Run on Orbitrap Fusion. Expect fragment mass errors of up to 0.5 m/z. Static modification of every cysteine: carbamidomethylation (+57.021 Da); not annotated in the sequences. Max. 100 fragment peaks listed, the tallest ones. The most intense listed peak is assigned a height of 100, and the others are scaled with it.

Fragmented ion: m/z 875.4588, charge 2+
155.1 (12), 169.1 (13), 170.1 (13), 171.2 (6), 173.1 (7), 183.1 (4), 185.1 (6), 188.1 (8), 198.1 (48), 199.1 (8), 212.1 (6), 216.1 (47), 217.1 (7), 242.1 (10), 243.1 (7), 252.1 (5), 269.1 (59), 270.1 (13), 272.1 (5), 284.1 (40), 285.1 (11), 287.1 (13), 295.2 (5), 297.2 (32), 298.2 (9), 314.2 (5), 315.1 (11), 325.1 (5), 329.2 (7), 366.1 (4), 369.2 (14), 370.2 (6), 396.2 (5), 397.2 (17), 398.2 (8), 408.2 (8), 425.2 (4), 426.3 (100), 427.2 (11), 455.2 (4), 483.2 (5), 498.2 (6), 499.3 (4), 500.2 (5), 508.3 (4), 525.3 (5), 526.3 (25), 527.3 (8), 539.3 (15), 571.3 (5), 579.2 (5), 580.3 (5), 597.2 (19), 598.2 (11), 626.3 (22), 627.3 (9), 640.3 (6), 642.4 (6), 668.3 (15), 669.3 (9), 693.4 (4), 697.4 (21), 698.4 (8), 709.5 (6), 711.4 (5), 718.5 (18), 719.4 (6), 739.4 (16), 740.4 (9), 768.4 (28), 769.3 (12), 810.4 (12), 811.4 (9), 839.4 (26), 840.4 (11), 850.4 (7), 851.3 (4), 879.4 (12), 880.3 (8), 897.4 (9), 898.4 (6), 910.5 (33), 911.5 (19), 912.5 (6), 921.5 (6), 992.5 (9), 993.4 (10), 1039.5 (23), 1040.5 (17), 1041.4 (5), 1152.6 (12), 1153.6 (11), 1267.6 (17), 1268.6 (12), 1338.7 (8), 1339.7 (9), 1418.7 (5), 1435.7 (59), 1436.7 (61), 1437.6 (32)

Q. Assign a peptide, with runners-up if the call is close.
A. GGTVPADLEAAAASLPSSK(+8.01)
How sure: 99%

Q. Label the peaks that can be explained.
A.
426.3 y4
1436.7 y15 M+1
1435.7 y15
198.1 b3-18
216.1 b3
910.5 y10
297.2 b4-18
768.4 y8
839.4 y9
1039.5 y11
626.3 y6
697.4 y7
911.5 b10
718.5 y15^2
1040.5 y11 M+1
1267.6 y13
539.3 y5
287.1 a4
155.1 y1
1268.6 y13 M+1
769.3 y8 M+1
1152.6 y12
427.2 y4 M+1
840.4 b9
598.2 b7
315.1 b4
242.1 y2
627.3 y6 M+1
698.4 y7 M+1
188.1 a3
1338.7 y14
408.2 y4-18
329.2 y3
912.5 b10 M+1
580.3 b7-18
711.4 b8
483.2 b6
1418.7 y15-17
455.2 a6
693.4 b8-18

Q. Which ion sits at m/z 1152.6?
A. mz=1152.6; ion=y12; description=the last 12 residues (LEAAAASLPSSK), charge 1+

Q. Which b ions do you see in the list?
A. b3, b4, b6, b7, b8, b9 and b10.

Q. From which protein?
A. Mitotic spindle assembly checkpoint protein MAD1 (MAD1L1, Q9Y6D9), residues 581 to 599.